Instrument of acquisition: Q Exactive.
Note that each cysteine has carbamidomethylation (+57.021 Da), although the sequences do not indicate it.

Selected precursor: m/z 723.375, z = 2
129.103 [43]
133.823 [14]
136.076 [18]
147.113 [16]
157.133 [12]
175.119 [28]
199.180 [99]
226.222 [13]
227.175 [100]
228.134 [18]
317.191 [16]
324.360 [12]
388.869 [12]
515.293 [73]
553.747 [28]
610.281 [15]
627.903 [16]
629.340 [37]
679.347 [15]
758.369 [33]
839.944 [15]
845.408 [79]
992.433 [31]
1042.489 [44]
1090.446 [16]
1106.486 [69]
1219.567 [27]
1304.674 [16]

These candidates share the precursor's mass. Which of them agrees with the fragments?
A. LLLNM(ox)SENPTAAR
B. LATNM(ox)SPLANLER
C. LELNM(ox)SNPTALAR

The answer is A. Match counts for b and y ions: 12 for A, 1 for B and 1 for C.

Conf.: confident, 99%
Explained peaks:
ion	m/z
y1	175.12
a2	199.18
b2	227.18
internal LN	228.13
y3	317.19
y5	515.29
y10++	553.75
y11++	610.28
y6	629.34
y7	758.37
y8	845.41
y9	992.43
y10-CH4SO	1042.49
y10	1106.49
y11	1219.57